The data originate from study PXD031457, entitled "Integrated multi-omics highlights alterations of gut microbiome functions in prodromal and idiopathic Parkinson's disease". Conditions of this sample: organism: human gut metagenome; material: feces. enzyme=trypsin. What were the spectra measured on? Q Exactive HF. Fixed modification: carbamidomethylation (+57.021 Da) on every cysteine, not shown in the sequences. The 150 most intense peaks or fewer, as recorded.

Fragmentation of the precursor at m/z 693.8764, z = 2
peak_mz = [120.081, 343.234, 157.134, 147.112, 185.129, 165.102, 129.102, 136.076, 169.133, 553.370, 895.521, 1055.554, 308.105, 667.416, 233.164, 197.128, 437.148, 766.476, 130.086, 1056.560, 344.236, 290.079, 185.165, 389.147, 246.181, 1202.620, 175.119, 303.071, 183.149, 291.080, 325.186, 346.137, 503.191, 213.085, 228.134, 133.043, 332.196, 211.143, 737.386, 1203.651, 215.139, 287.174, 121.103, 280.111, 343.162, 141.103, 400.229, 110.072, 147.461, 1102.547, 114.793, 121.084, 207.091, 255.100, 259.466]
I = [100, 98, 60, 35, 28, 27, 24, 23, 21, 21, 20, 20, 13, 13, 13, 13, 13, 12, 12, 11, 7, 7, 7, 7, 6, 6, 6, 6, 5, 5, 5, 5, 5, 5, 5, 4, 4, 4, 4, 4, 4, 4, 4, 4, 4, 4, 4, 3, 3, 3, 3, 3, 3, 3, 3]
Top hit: ALFCEVNPIPVK
Confidence: 0.99
Other possibilities: none close
Formula: C64H103N15O17S
Monoisotopic mass: 1385.7377 Da
Error: +0.4 ppm
Share of listed intensity explained: 80%
Bonds covered: 9 of 11
Annotated peaks: 147.11 (y1), 246.18 (y2), 343.23 (y3), 553.37 (y5), 667.42 (y6), 766.48 (y7), 895.52 (y8), 1055.55 (y9), 1202.62 (y10), 185.13 (b2), 332.20 (b3), 129.10 (y1-H2O), 130.09 (y1-NH3), 157.13 (a2), 169.13 (internal PV-CO), 183.15 (internal PI-CO), 197.13 (internal PV), 211.14 (internal PI), 280.11 (internal FC-CO), 290.08 (internal CE), 308.11 (internal FC), 325.19 (internal NPI), 343.16 (internal EVN), 389.15 (internal CEV), 437.15 (internal FCE), 503.19 (internal CEVN), 120.08 (immonium F), 133.04 (immonium C(cam)), 121.08 (immonium F M+1), 344.24 (y3 M+1), 1056.56 (y9 M+1)